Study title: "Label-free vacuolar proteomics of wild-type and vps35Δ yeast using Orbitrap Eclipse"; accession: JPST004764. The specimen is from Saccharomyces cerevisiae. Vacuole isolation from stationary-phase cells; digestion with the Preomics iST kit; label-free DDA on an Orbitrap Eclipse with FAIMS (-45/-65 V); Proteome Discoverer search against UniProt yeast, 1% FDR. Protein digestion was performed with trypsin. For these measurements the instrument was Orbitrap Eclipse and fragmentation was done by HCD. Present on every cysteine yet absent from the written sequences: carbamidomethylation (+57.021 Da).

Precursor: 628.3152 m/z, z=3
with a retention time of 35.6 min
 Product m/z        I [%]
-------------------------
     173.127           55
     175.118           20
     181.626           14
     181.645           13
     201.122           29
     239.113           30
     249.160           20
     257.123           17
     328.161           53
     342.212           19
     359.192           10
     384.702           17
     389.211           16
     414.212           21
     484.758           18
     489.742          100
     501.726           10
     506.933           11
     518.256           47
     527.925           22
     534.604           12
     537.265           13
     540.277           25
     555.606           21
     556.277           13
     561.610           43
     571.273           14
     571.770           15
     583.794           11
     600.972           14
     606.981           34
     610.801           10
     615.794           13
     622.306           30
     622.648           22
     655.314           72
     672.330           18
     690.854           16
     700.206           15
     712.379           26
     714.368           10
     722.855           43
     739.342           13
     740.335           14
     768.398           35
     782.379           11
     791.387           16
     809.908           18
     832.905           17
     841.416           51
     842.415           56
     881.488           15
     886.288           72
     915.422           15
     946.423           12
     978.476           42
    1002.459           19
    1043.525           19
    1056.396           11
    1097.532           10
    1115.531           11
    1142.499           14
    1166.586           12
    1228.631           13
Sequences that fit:
1. TVTHTLM[Oxidation]DSLLHEVDR 0.99
Formula: C79H131N23O28S; Precursor mass error: -0.9 ppm; Explained intensity: 53%; Neutral mass: 1881.924 Da; Order not fixed by the main ion series: T1-V2, M7-D8, V14-D15
Fragment assignments: 175.118 y1, 389.211 y3, 518.256 y4, 655.314 y5, 328.161 y5++, 768.398 y6, 384.702 y6++, 881.488 y7, 484.758 y8++, 615.794 y10++, 672.330 y11++, 722.855 y12++, 791.387 y13++, 527.925 y13+++, 561.610 y14+++, 201.122 b2, 540.277 b5, 915.422 b8, 1002.459 b9, 501.726 b9++, 1115.531 b10, 1228.631 b11, 583.794 y10-CH4SO++, 690.854 y12-CH4SO++, 832.905 y14-H2O++, 782.379 b7-H2O, 1097.532 b10-H2O, 173.127 a2, 606.981 precursor-CH4SO+++, 622.306 precursor-H2O+++, 622.648 precursor-NH3+++, 239.113 TH internal